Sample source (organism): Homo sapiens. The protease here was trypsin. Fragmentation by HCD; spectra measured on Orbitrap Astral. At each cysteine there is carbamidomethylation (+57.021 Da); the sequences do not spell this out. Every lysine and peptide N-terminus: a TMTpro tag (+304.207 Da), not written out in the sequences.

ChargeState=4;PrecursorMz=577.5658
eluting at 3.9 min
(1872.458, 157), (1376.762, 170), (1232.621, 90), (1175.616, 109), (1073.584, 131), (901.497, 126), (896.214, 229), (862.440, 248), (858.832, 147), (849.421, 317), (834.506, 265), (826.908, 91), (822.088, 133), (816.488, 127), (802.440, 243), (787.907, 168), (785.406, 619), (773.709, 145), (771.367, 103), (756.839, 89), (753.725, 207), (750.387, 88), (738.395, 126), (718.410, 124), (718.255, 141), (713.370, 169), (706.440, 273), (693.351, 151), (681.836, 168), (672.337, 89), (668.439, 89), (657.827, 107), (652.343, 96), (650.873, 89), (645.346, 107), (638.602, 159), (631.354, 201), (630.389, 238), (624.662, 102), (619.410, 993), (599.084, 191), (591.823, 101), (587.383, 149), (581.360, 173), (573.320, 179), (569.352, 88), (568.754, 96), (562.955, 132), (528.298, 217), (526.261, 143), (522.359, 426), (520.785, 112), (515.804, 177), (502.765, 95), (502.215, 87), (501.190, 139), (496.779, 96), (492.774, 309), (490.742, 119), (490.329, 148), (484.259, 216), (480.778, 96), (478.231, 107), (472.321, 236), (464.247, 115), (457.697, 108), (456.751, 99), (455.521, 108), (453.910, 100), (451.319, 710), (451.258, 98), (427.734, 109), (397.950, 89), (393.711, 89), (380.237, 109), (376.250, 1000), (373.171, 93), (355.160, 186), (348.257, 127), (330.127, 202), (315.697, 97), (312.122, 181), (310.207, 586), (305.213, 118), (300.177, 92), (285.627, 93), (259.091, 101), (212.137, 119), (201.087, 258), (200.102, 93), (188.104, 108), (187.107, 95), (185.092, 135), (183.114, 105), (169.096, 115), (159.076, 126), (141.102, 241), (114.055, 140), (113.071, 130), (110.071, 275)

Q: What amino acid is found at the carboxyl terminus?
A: K, lysine.

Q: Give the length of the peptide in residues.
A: 18 residues.

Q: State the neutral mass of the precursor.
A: With 1.00728 as the proton mass, (m/z − 1.00728) × 4 = 2306.234 Da.

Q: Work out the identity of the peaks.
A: 141.102 (int PA-CO) | 159.076 (int AS) | 169.096 (int PA) | 185.092 (int SP) | 200.102 (int AAG) | 201.087 (int AE) | 259.091 (int EE) | 305.213 (tag ion) | 310.207 (y_3++) | 315.697 (b_3++) | 330.127 (int AEE) | 348.257 (a_1) | 373.171 (int GDVT) | 376.250 (b_1) | 380.237 (y_5-H2O++) | 451.258 (b_6++) | 451.319 (y_1) | 492.774 (b_7-H2O++) | 522.359 (y_2) | 526.261 (int PR(+0.98)GDV) | 528.298 (b_8-H2O++) | 619.410 (y_3) | 630.389 (b_3) | 657.827 (b_10-NH3++) | 693.351 (b_11-NH3++) | 706.440 (y_4) | 785.406 (b_5-NH3) | 802.440 (b_5) | 816.488 (y_6-H2O) | 834.506 (y_6) | 901.497 (b_6) | 1073.584 (b_8)

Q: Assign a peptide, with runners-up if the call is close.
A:
  APR(+0.98)GDVTAEEAAGASPAK - fairly confident

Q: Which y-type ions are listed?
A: y1, y2, y3, y4 and y6.

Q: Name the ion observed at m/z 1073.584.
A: m/z 1073.584 is identified as b_8, representing the first 8 residues (APRGDVTA), charge 1+.

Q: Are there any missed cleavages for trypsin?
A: Zero missed sites.